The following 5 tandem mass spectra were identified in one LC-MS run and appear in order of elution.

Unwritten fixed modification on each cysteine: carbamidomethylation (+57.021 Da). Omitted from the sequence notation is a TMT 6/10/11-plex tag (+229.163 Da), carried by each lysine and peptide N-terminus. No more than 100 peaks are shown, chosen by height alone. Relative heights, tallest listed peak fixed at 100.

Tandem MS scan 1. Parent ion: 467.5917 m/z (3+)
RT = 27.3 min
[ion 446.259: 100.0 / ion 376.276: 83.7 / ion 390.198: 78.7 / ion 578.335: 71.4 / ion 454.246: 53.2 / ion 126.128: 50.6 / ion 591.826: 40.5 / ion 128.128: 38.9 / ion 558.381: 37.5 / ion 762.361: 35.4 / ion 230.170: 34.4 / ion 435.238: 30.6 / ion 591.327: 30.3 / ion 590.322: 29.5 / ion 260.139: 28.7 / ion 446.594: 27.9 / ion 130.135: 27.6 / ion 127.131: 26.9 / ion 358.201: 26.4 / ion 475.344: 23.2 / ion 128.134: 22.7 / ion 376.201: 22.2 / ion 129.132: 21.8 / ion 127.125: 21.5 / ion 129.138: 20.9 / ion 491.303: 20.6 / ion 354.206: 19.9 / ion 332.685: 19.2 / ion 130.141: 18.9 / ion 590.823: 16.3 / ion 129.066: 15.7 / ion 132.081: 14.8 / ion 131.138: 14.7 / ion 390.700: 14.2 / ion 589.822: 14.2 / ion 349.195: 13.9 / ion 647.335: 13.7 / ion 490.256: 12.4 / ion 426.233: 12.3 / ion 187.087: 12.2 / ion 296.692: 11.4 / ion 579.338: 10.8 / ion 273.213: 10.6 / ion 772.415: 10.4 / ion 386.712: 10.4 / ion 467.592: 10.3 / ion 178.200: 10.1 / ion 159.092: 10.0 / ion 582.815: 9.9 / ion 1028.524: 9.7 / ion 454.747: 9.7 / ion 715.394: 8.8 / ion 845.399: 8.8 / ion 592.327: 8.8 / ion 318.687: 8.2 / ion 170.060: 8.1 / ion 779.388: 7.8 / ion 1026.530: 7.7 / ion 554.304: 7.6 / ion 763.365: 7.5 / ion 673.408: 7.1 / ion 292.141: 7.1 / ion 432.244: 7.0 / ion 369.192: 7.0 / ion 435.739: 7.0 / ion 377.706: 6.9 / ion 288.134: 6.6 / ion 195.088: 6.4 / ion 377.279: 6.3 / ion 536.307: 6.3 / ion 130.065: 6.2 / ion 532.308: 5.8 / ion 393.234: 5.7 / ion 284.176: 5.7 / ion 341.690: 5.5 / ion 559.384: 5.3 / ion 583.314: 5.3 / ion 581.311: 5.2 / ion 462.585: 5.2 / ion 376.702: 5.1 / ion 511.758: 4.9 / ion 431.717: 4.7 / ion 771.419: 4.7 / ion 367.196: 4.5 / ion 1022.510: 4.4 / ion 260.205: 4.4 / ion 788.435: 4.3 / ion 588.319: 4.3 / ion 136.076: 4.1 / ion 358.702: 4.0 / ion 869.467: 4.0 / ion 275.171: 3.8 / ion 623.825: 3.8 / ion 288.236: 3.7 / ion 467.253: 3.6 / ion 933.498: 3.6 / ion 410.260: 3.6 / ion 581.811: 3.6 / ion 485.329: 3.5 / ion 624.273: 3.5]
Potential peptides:
- YRDDM(ox)VK: high, 99%
Mods: oxidation on M5
Formula: C55[13C]8H103N13[15N]2O18S
From protein: Intracellular hyaluronan-binding protein 4 (Habp4, Q9JKS5)
Stretches of unproven order: none
Fragment assignments:
- 126.128: tag reporter
- 127.125: tag reporter
- 127.131: tag reporter
- 128.128: tag reporter
- 128.134: tag reporter
- 129.132: tag reporter
- 129.138: tag reporter
- 130.135: tag reporter
- 130.141: tag reporter
- 131.138: tag reporter
- 136.076: immonium Y
- 230.170: cleaved tag
- 275.171: b2++
- 332.685: b3++
- 376.276: y1
- 377.279: y1 isotope
- 390.198: b4++
- 390.700: b4++ isotope
- 393.234: b1
- 446.259: parent-CH4SO+++
- 446.594: parent-CH4SO+++ isotope
- 467.592: parent+++
- 475.344: y2
- 532.308: b2-NH3
- 558.381: y3-CH4SO
- 559.384: y3-CH4SO isotope
- 647.335: b3-NH3
- 673.408: y4-CH4SO
- 762.361: b4-NH3
- 763.365: b4-NH3 isotope
- 779.388: b4
- 788.435: y5-CH4SO

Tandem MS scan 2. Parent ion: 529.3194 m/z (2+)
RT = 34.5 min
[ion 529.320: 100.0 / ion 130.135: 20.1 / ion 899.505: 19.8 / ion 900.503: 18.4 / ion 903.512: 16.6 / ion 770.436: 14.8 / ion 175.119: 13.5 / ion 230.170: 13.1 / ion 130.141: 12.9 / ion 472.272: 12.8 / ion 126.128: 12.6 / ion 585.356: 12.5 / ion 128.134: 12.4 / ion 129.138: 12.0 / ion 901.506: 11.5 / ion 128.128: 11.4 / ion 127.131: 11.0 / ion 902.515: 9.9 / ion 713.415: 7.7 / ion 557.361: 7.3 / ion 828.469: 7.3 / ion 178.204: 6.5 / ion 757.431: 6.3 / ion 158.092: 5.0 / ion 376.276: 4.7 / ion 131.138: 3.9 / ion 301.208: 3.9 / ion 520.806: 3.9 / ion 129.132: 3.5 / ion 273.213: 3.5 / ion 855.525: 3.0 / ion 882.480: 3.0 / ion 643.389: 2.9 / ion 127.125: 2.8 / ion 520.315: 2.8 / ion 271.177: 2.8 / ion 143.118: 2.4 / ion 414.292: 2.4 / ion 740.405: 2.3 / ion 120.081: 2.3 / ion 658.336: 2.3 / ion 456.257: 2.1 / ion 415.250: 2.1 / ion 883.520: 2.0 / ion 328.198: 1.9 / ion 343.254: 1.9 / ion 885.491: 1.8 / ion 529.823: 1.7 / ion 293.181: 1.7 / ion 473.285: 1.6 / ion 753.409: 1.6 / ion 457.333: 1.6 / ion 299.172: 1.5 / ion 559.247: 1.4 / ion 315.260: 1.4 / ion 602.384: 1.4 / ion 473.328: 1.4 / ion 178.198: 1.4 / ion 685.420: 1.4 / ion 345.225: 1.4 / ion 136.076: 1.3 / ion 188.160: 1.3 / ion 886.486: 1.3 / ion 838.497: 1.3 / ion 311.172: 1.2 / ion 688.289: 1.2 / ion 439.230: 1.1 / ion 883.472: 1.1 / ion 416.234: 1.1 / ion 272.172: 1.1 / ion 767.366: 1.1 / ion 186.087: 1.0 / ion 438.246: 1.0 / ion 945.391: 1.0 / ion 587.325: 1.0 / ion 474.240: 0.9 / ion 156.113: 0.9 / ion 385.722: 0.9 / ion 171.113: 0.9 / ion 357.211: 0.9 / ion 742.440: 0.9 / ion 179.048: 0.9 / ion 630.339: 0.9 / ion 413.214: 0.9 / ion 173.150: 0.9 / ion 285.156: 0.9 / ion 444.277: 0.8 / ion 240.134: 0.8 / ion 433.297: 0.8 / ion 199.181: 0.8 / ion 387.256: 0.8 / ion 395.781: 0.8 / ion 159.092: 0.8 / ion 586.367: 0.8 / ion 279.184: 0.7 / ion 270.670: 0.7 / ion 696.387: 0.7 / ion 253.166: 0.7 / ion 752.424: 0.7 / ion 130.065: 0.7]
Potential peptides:
- ANGIQGLR: high, 99%
Mods: only the fixed ones
Formula: C42[13C]4H81N14[15N]O13
From protein: Insulin-degrading enzyme (Ide, Q9JHR7)
Stretches of unproven order: none
Fragment assignments:
- 126.128: tag reporter
- 127.125: tag reporter
- 127.131: tag reporter
- 128.128: tag reporter
- 128.134: tag reporter
- 129.132: tag reporter
- 129.138: tag reporter
- 130.135: tag reporter
- 130.141: tag reporter
- 131.138: tag reporter
- 143.118: internal-GI-CO
- 158.092: y1-NH3
- 171.113: internal-GI
- 175.119: y1
- 186.087: internal-QG
- 230.170: cleaved tag
- 271.177: y2-NH3
- 273.213: a1
- 285.156: internal-NGI
- 299.172: internal-GIQ
- 301.208: b1
- 328.198: y3-NH3
- 345.225: y3
- 387.256: a2
- 413.214: internal-NGIQ
- 415.250: b2
- 444.277: a3
- 456.257: y4-NH3
- 472.272: b3
- 473.285: y4
- 520.315: parent-H2O++
- 520.806: parent-NH3++
- 529.320: parent++
- 529.823: parent++ isotope
- 557.361: a4
- 585.356: b4
- 586.367: y5
- 643.389: y6
- 685.420: a5
- 696.387: b5-NH3
- 713.415: b5
- 740.405: y7-NH3
- 742.440: a6
- 752.424: b6-H2O
- 753.409: b6-NH3
- 757.431: y7
- 770.436: b6
- 855.525: a7
- 883.520: b7

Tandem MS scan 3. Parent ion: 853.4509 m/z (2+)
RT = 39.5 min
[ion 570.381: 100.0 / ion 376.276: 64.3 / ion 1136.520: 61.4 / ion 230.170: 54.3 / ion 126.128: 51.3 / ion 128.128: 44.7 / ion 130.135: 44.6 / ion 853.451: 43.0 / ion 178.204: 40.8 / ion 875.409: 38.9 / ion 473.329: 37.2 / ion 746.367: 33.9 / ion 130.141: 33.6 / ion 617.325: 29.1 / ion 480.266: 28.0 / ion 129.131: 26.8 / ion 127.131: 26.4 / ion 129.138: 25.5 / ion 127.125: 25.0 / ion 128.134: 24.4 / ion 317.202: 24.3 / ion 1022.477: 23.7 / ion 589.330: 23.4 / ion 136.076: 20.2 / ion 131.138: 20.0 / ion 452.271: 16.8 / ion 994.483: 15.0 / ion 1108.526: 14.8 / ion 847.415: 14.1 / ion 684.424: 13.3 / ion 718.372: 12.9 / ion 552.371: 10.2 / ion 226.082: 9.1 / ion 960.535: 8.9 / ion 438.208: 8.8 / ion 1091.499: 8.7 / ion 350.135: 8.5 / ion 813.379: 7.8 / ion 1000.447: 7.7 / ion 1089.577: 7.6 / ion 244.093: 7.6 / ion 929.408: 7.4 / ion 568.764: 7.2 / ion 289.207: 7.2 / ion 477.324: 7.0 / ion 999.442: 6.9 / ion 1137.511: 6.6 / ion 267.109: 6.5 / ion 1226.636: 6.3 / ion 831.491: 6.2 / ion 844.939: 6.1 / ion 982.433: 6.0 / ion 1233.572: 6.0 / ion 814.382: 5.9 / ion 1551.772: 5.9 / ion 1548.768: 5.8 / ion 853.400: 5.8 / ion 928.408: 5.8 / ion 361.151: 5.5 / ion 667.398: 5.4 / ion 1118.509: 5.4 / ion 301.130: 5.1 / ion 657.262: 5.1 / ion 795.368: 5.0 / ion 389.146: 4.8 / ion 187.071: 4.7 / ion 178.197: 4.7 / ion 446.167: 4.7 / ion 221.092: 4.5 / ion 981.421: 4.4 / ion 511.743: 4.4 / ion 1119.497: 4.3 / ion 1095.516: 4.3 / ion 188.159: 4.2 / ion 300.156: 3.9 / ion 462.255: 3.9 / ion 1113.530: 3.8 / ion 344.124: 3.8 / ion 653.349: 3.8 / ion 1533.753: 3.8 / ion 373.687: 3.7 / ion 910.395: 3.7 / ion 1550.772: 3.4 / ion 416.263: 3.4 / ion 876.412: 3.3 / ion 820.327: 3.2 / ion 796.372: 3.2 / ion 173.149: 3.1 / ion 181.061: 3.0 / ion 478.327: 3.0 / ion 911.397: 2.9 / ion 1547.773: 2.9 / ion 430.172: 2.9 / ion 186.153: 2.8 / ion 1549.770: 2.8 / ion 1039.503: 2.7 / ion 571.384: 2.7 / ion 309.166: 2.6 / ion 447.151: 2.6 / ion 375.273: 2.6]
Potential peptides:
- SYHEEFNPPK: high, 99%
Mods: only the fixed ones
Formula: C73[13C]8H118N16[15N]2O22
From protein: Adenylate kinase 2, mitochondrial (Ak2, Q9WTP6)
Stretches of unproven order: none
Fragment assignments:
- 126.128: tag reporter
- 127.125: tag reporter
- 127.131: tag reporter
- 128.128: tag reporter
- 128.134: tag reporter
- 129.131: tag reporter
- 129.138: tag reporter
- 130.135: tag reporter
- 130.141: tag reporter
- 131.138: tag reporter
- 136.076: immonium Y
- 230.170: cleaved tag
- 267.109: internal-HE
- 289.207: a1
- 301.130: internal-YH
- 317.202: b1
- 376.276: y1
- 430.172: internal-YHE
- 438.208: b5++
- 452.271: a2
- 462.255: b2-H2O
- 473.329: y2
- 480.266: b2
- 511.743: b6++
- 552.371: y3-H2O
- 568.764: b7++
- 570.381: y3
- 571.384: y3 isotope
- 589.330: a3
- 617.325: b3
- 667.398: y4-NH3
- 684.424: y4
- 718.372: a4
- 746.367: b4
- 831.491: y5
- 844.939: parent-NH3++
- 847.415: a5
- 853.451: parent++
- 875.409: b5
- 876.412: b5 isotope
- 960.535: y6
- 994.483: a6
- 1022.477: b6
- 1089.577: y7
- 1108.526: a7
- 1118.509: b7-H2O
- 1119.497: b7-NH3
- 1136.520: b7
- 1226.636: y8
- 1233.572: b8

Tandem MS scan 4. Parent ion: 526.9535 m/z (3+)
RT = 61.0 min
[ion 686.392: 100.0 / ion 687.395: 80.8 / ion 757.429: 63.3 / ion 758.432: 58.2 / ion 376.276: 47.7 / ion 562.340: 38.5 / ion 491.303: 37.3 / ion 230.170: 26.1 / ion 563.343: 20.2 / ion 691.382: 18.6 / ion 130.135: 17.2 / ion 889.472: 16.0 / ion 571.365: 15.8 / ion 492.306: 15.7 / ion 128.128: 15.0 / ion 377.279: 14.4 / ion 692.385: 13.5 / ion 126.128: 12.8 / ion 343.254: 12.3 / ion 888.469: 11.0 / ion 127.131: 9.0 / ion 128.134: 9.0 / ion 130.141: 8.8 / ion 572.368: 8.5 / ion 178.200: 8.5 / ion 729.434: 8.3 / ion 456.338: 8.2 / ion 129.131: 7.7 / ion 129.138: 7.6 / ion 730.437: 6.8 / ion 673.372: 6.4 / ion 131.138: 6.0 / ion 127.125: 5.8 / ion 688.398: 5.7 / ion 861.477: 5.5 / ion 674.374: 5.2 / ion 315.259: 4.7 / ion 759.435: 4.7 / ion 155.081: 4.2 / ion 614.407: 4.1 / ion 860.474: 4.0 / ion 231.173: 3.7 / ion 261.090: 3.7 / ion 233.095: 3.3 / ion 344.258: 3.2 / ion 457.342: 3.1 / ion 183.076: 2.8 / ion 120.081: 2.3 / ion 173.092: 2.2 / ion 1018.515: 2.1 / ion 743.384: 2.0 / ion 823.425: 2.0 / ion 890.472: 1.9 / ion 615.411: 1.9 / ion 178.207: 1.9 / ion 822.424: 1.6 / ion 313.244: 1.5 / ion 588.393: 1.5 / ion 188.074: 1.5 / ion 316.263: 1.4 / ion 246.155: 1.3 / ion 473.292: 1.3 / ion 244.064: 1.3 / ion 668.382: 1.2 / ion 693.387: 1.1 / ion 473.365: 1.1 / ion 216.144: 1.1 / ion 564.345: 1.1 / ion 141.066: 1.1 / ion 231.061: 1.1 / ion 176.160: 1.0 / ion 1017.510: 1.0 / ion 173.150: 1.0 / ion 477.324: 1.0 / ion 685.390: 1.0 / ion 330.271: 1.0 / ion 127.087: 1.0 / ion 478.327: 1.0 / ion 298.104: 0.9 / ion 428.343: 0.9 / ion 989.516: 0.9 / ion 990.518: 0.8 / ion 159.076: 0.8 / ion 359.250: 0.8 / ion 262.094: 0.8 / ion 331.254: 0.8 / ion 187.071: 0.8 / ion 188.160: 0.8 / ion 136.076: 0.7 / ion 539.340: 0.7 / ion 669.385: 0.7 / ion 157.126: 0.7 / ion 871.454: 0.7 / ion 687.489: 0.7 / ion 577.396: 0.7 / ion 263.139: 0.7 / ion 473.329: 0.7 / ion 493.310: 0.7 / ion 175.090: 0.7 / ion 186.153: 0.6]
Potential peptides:
- LLDDAMEADK: high, 99%
Mods: only the fixed ones
Formula: C62[13C]8H117N13[15N]2O23S
From protein: Glyoxalase domain-containing protein 4 (Glod4, Q9CPV4)
Stretches of unproven order: none
Fragment assignments:
- 126.128: tag reporter
- 127.125: tag reporter
- 127.131: tag reporter
- 128.128: tag reporter
- 128.134: tag reporter
- 129.131: tag reporter
- 129.138: tag reporter
- 130.135: tag reporter
- 130.141: tag reporter
- 131.138: tag reporter
- 159.076: internal-DA-CO
- 187.071: internal-DA
- 230.170: cleaved tag
- 231.061: internal-DD
- 231.173: cleaved tag isotope
- 233.095: internal-ME-CO
- 246.155: y2++
- 261.090: internal-ME
- 262.094: internal-ME isotope
- 315.259: a1
- 316.263: a1 isotope
- 343.254: b1
- 344.258: b1 isotope
- 359.250: y1-NH3
- 376.276: y1
- 377.279: y1 isotope
- 428.343: a2
- 456.338: b2
- 457.342: b2 isotope
- 473.292: y2-H2O
- 491.303: y2
- 492.306: y2 isotope
- 493.310: y2 2nd isotope
- 562.340: y3
- 563.343: y3 isotope
- 564.345: y3 2nd isotope
- 571.365: b3
- 572.368: b3 isotope
- 668.382: b4-H2O
- 669.385: b4-H2O isotope
- 673.372: y4-H2O
- 674.374: y4-H2O isotope
- 686.392: b4
- 687.395: b4 isotope
- 688.398: b4 2nd isotope
- 691.382: y4
- 692.385: y4 isotope
- 693.387: y4 2nd isotope
- 729.434: a5
- 730.437: a5 isotope
- 757.429: b5
- 758.432: b5 isotope
- 759.435: b5 2nd isotope
- 822.424: y5
- 860.474: a6
- 888.469: b6
- 989.516: a7
- 990.518: a7 isotope
- 1017.510: b7

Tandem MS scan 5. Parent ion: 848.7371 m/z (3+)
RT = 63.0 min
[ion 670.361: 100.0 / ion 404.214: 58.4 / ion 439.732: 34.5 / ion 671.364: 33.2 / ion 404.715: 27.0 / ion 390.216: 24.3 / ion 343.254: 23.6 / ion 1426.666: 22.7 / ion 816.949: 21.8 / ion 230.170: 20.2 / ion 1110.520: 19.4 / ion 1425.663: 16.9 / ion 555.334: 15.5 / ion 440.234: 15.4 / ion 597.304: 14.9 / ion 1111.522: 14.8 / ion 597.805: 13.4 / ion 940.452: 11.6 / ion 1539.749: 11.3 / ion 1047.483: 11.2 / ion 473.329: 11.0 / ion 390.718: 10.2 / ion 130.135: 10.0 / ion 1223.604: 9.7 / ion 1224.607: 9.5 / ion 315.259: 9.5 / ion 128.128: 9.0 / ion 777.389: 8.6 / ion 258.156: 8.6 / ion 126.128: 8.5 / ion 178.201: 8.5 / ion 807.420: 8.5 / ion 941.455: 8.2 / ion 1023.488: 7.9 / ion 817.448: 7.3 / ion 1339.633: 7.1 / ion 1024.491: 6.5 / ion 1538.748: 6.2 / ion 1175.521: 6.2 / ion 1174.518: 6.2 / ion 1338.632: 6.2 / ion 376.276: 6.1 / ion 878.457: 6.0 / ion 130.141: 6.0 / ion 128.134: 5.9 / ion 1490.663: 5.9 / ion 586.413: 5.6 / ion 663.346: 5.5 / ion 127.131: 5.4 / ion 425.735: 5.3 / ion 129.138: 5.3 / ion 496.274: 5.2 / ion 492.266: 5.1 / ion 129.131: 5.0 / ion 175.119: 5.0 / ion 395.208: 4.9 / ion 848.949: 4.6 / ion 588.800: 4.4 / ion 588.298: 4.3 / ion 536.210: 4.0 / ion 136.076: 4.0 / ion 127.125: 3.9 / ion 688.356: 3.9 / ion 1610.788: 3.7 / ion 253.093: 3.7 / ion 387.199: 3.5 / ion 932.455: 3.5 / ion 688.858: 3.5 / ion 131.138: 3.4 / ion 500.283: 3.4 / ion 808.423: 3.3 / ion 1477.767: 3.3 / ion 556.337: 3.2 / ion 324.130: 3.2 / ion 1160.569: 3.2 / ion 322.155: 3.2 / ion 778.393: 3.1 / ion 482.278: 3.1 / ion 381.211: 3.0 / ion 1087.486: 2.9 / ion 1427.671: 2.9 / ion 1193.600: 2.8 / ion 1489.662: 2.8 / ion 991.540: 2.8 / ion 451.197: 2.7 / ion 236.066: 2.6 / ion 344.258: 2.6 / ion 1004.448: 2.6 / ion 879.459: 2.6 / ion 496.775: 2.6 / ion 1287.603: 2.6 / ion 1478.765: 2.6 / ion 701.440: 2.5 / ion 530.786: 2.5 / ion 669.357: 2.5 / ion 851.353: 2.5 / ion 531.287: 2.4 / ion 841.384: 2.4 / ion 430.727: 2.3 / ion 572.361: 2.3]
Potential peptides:
- IPDDHAISDLSM(ox)YNYIEM(ox)R: high, 99%
Mods: oxidation on M12 and oxidation on M18
Formula: C107[13C]4H171N26[15N]O37S2
From protein: Kynurenine 3-monooxygenase (Kmo, Q91WN4)
Stretches of unproven order: P2-D3, S8-D9, L10-M12, N14-I16
Fragment assignments:
- 126.128: tag reporter
- 127.125: tag reporter
- 127.131: tag reporter
- 128.128: tag reporter
- 128.134: tag reporter
- 129.131: tag reporter
- 129.138: tag reporter
- 130.135: tag reporter
- 130.141: tag reporter
- 131.138: tag reporter
- 136.076: immonium Y
- 175.119: y1
- 230.170: cleaved tag
- 253.093: internal-DH
- 258.156: y2-CH4SO
- 315.259: a1
- 322.155: y2
- 324.130: internal-DHA
- 343.254: b1
- 344.258: b1 isotope
- 387.199: y3-CH4SO
- 395.208: b5-H2O++
- 404.214: b5++
- 404.715: b5++ isotope
- 430.727: b6-H2O++
- 439.732: b6++
- 440.234: b6++ isotope
- 451.197: y3
- 496.274: b7++
- 496.775: b7++ isotope
- 500.283: y4-CH4SO
- 530.786: b8-H2O++
- 531.287: b8-H2O++ isotope
- 536.210: internal-PDDHA
- 555.334: b3
- 556.337: b3 isotope
- 588.298: b9-H2O++
- 588.800: b9-H2O++ isotope
- 597.304: b9++
- 597.805: b9++ isotope
- 663.346: y5-CH4SO
- 670.361: b4
- 671.364: b4 isotope
- 688.356: b11-H2O++
- 688.858: b11-H2O++ isotope
- 777.389: y6-CH4SO
- 778.393: y6-CH4SO isotope
- 807.420: b5
- 808.423: b5 isotope
- 841.384: y6
- 878.457: b6
- 879.459: b6 isotope
- 940.452: y7-CH4SO
- 941.455: y7-CH4SO isotope
- 991.540: b7
- 1004.448: y7
- 1087.486: y8-CH4SO
- 1174.518: y9-CH4SO
- 1175.521: y9-CH4SO isotope
- 1193.600: b9
- 1287.603: y10-CH4SO
- 1489.662: y12-CH4SO

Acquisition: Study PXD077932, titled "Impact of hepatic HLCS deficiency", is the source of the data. The material is from Mus musculus. Conditions of this sample: run type: fraction series; material: liver; genotype: Hlcs floxed; time: 24 h fasted; tmt mix: eGFP-injected control and iCre-injected Hlcs liver knockout; fraction: 15. The proteins underwent trypsin digestion. MS/MS on Orbitrap Fusion Lumos, fragmentation by HCD.